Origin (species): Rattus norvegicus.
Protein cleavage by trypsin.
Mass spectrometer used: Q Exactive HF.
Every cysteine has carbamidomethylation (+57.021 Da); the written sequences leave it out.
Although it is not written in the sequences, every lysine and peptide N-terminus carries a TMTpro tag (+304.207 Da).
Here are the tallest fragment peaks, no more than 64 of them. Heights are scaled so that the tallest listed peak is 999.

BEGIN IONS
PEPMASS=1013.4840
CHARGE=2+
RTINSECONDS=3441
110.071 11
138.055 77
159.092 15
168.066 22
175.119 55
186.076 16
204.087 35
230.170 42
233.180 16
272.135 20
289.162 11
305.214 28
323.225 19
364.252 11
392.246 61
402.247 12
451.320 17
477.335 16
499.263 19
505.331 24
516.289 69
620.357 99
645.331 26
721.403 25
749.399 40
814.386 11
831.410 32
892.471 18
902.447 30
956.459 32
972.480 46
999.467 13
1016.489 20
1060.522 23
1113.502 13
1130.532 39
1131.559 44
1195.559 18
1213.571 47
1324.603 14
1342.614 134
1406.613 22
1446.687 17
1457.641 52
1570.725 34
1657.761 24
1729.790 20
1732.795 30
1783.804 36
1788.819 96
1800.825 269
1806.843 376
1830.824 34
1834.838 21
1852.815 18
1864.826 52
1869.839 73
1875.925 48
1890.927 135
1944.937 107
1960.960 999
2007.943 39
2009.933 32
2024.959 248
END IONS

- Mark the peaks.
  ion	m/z
y1	175.119
y2	289.162
y3	402.247
y4	516.289
y5	645.331
y6	831.410
y7	902.447
y8	1016.489
y9	1130.532
y11	1406.613
b1	392.246
b2	505.331
b3	620.357
b4	749.399
b8	1195.559
y2-NH3	272.135
y4-NH3	499.263
y6-NH3	814.386
y8-NH3	999.467
y9-NH3	1113.502
y10-CH4SO	1213.571
y11-CH4SO	1342.614
y12-CH4SO	1457.641
y13-CH4SO	1570.725
b7-CH4SO	1060.522
b8-CH4SO	1131.559
b10-CH4SO	1446.687
b13-NH3	1834.838
a1	364.252
a2	477.335
a4	721.403
W immonium	159.092
whole tag	305.214

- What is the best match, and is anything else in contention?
  1. SIDEM[Oxidation]NNAWENLNR [almost certain, 99%]